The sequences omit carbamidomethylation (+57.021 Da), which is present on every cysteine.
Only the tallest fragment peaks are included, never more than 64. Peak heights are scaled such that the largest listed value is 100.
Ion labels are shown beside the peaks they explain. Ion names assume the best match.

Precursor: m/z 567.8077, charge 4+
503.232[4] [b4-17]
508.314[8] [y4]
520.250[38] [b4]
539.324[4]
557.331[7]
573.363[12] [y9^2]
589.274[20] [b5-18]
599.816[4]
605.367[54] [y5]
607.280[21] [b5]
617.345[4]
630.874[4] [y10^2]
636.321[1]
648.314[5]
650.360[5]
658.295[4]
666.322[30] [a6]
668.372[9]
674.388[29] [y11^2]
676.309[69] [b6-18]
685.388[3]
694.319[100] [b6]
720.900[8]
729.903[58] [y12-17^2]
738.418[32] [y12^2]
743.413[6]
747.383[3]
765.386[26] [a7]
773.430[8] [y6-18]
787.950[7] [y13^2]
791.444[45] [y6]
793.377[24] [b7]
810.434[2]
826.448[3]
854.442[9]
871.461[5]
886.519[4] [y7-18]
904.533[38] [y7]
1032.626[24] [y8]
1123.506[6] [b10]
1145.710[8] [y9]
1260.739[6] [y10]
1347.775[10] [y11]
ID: RFTDSSVQSDIKLWPFTLK
Estimated confidence: 0.99
PTMs: none
Formula: C105H162N26O30
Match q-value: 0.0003
Organism: Arabidopsis thaliana
Precursor neutral mass: 2267.202 Da
Order not shown by the fragments: R1-D4, F16-K19

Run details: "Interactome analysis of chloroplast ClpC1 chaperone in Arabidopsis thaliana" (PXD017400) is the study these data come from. The analysed material came from Arabidopsis thaliana. Enzyme: trypsin. Measurements were performed with Q Exactive as the instrument.